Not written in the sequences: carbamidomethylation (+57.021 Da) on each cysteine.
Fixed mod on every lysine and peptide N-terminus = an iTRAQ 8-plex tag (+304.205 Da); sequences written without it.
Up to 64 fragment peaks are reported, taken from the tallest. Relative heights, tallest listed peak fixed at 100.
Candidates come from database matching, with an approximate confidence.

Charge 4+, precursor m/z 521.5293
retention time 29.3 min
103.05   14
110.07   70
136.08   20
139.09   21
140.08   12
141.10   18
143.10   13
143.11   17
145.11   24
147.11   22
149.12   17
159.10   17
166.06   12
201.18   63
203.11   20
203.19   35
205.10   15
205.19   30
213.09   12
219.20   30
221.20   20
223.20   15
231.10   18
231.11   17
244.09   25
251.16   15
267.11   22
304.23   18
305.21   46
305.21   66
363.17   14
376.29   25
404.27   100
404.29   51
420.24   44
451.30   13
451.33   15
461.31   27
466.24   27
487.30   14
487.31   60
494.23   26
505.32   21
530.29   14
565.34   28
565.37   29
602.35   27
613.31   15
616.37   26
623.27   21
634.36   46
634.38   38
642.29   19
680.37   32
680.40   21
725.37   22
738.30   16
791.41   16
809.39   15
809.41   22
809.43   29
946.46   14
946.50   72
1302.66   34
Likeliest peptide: VTEFGGELHEDGGK, probability 99%
Mods: only the fixed ones; Intensity explained: 39%; Cleavages seen: 10 of 13; Source protein: CGG triplet repeat binding protein 1 (CGGBP1, A0ABI7VXX0)
What each peak is:
103.05   14 ?
110.07   70 H immonium
136.08   20 ?
139.09   21 ?
140.08   12 ?
141.10   18 ?
143.10   13 ?
143.11   17 ?
145.11   24 ?
147.11   22 ?
149.12   17 ?
159.10   17 ?
166.06   12 ?
201.18   63 ?
203.11   20 ?
203.19   35 ?
205.10   15 ?
205.19   30 ?
213.09   12 ?
219.20   30 ?
221.20   20 ?
223.20   15 ?
231.10   18 ?
231.11   17 ?
244.09   25 int(GGE)
251.16   15 ?
267.11   22 ?
304.23   18 ?
305.21   46 ?
305.21   66 tag ion
363.17   14 ?
376.29   25 a1
404.27   100 b1
404.29   51 ?
420.24   44 ?
451.30   13 ?
451.33   15 y1
461.31   27 ?
466.24   27 ?
487.30   14 ?
487.31   60 b2-18
494.23   26 ?
505.32   21 b2
530.29   14 y7^2
565.34   28 ?
565.37   29 y3
602.35   27 ?
613.31   15 ?
616.37   26 b3-18
623.27   21 ?
634.36   46 ?
634.38   38 b3
642.29   19 ?
680.37   32 ?
680.40   21 y4
725.37   22 y11^2
738.30   16 ?
791.41   16 y5-18
809.39   15 ?
809.41   22 ?
809.43   29 y5
946.46   14 ?
946.50   72 y6
1302.66   34 y10

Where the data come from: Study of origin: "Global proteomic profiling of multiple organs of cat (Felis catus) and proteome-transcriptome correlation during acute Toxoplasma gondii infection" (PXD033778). The sample under study is from Felis catus. The sample: time: 7 days post-infection. Proteins were proteolysed with trypsin. What were the spectra measured on? TripleTOF 5600.